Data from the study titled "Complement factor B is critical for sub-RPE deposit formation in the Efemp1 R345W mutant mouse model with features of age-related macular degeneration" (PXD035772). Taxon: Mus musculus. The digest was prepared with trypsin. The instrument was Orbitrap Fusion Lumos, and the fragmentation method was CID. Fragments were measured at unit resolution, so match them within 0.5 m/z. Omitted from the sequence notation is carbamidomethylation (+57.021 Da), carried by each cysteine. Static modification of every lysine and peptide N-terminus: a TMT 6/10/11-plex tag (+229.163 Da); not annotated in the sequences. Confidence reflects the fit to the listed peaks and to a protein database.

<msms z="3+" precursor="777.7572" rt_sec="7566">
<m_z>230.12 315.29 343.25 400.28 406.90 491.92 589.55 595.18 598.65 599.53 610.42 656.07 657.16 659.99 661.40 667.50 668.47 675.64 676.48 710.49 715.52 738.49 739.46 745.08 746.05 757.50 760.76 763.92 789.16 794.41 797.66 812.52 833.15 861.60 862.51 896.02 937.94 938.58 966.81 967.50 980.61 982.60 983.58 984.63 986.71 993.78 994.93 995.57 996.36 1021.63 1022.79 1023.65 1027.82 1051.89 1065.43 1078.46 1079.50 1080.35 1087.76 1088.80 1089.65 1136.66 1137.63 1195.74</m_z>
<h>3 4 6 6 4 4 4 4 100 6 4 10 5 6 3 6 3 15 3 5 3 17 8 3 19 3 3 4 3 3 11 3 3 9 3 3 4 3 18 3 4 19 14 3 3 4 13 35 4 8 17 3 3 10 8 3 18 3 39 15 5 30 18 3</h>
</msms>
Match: LGPLGAPGEDGRP(ox)GPP(ox)GSIGIR
Match probability: 70%
Other contenders: something unlisted 30%
Neutral mass: 2330.250 Da
Matched peaks: 715.52 [y7+], 812.52 [y8+], 406.90 [y8++], 982.60 [y10+], 491.92 [y10++], 1195.74 [y12+], 598.65 [y12++], 656.07 [y13++], 797.66 [y16++], 833.15 [y17++], 861.60 [y18++], 966.81 [y20++], 994.93 [y21++], 343.25 [b1+], 400.28 [b2+], 610.42 [b4+], 667.50 [b5+], 738.49 [b6+], 1021.63 [b9+], 1136.66 [b10+], 675.64 [b12++], 1022.79 [b20++], 1079.50 [b21++], 315.29 [a1+], 710.49 [a6+], 668.47 [b5+ isotope], 739.46 [b6+ isotope], 983.58 [y10+ isotope], 1137.63 [b10+ isotope]